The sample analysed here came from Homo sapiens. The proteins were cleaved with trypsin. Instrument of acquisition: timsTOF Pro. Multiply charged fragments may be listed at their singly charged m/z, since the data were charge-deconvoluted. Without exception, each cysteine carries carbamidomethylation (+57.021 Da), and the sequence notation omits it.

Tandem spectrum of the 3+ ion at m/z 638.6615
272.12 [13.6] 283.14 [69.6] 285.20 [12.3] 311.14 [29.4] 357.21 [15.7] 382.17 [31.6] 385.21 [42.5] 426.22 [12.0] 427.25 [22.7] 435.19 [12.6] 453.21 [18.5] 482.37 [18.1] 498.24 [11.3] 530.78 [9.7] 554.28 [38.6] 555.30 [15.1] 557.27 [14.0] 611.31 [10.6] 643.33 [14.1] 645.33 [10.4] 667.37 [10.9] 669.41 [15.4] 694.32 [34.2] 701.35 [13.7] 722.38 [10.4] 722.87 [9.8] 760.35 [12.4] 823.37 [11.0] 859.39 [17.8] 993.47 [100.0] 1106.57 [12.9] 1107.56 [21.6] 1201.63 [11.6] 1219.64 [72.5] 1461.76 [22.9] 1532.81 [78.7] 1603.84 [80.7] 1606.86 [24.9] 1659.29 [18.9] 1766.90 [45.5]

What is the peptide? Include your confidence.
FYAAEIILGLEHMHNR (0.99)

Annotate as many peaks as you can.
y8 993.47
y14 1603.84
y13 1532.81
y10 1219.64
a2 283.14
y15 1766.90
int(AAEI) 385.21
y5 694.32
b3 382.17
b2 311.14
y12 1461.76
int(AEII) 427.25
b4 453.21
int(AAE) 272.12
y9 1106.57
int(YAAE) 435.19
y3 426.22
y10-H2O 1201.63
y6 823.37
y12-H2O++ 722.38
y12-NH3++ 722.87

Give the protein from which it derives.
Beta-adrenergic receptor kinase 1 (GRK2, P25098), residues 296 to 311.

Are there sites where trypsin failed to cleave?
None present.

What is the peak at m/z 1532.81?
m/z 1532.81 = y13; the last 13 residues (AEIILGLEHMHNR), charge 1+.

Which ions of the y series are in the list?
y3, y5, y6, y8, y9, y10, y12, y13, y14 and y15.